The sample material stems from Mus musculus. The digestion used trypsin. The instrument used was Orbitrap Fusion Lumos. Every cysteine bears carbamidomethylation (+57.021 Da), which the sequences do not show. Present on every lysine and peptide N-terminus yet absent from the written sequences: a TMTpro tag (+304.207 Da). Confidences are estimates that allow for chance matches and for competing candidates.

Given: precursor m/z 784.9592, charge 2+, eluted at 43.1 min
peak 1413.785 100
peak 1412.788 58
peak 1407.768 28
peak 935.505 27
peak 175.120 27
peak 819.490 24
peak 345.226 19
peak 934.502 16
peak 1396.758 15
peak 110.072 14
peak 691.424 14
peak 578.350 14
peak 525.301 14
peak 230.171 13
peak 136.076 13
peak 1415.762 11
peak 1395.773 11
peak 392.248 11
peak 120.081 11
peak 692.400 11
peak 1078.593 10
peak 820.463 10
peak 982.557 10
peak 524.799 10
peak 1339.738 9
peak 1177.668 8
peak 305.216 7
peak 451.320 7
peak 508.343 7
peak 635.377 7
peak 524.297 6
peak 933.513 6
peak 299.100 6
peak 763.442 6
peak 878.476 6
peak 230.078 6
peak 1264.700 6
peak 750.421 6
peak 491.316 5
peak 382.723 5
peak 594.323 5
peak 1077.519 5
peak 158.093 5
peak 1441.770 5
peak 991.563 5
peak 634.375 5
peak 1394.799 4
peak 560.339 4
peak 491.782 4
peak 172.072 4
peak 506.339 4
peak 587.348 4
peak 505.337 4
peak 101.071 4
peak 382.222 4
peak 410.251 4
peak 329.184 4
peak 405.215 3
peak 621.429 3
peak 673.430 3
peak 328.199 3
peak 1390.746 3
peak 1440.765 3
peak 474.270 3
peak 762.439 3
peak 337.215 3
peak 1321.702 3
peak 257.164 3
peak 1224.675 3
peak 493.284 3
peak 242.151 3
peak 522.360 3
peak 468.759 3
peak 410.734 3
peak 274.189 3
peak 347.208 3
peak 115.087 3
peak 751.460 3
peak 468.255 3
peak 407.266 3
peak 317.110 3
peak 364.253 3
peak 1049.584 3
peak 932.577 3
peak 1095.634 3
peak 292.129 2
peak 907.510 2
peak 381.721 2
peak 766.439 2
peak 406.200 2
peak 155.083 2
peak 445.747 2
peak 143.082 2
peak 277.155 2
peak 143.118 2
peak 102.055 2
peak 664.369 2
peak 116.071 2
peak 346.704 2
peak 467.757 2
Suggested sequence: SVSIQYLEAVR
Chance of being right: 0.99
Competing matches: none found
Theoretical neutral mass: 1567.8894 Da | Bonds covered: 10 of 10 | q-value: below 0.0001 | From protein: Aminoacylase-1 (Acy1, Q99JW2) | Location: 116-126 | Protein's organism: Mus musculus | Observed mass: 1567.904 Da | Stretches of unproven order: none
Peak labels:
101.07,immonium Q
102.06,immonium E
136.08,immonium Y
158.09,y1-NH3
175.12,y1
257.16,y2-NH3
274.19,y2
305.22,cleaved tag
328.20,y3-NH3
329.18,int SIQ
345.23,y3
364.25,a1
392.25,b1
405.22,int IQY
406.20,int YLE
474.27,y4
491.32,b2
560.34,b3-H2O
578.35,b3
587.35,y5
673.43,b4-H2O
691.42,b4
750.42,y6
819.49,b5
878.48,y7
982.56,b6
991.56,y8
1078.59,y9
1095.63,b7
1177.67,y10
1224.68,b8
1394.80,b10